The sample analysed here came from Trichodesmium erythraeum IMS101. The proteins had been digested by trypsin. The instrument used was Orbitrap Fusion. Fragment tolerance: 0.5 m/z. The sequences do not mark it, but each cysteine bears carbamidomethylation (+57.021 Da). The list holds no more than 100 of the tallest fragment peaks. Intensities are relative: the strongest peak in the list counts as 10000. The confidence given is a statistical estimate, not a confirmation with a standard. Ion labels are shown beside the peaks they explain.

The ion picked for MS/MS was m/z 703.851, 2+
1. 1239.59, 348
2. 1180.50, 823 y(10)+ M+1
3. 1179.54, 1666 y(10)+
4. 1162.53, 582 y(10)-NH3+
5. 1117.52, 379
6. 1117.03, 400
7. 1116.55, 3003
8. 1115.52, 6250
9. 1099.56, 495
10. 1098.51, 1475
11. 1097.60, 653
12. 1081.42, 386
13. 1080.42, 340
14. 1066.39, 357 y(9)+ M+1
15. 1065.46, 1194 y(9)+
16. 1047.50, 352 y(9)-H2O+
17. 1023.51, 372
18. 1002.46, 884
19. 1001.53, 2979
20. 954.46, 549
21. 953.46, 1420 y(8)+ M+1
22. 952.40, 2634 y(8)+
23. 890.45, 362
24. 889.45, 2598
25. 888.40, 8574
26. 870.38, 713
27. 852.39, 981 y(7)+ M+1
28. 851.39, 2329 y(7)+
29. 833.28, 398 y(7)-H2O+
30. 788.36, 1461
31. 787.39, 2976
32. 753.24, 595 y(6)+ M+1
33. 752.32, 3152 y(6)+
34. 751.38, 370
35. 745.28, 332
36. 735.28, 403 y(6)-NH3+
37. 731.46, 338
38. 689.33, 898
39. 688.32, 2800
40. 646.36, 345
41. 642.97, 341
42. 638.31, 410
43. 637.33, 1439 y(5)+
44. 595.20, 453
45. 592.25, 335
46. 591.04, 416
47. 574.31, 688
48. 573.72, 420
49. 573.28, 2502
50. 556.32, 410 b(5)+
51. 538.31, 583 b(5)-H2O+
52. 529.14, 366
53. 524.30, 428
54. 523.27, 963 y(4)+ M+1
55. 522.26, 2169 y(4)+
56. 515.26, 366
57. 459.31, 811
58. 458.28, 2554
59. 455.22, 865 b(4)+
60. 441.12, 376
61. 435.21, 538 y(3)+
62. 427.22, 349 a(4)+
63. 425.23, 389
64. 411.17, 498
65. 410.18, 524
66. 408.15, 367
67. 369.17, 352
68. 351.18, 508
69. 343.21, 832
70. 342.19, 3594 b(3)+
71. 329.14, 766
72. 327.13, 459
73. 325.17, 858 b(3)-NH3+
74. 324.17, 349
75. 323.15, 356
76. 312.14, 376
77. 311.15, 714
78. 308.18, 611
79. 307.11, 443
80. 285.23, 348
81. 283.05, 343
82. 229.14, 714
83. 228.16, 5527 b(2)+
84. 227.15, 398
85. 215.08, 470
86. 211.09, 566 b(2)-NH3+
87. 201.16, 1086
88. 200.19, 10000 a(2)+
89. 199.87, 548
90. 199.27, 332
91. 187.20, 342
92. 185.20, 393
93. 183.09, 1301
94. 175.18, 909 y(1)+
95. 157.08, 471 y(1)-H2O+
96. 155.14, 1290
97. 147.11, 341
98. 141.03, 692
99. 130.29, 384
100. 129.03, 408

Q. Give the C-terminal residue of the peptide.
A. R (arginine).

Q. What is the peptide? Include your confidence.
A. NINLTVDDSLM[Oxidation]R [0.99]

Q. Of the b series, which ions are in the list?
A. b2, b3, b4 and b5.

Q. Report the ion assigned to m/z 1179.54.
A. The annotation at m/z 1179.54 is y(10)+, which stands for the last 10 residues (NLTVDDSLMR), charge 1+.

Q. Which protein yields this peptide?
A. Carboxymethylenebutenolidase (Tery_0392, Q119G4), residues 7 to 18.

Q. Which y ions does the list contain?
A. y1, y3, y4, y5, y6, y7, y8, y9 and y10.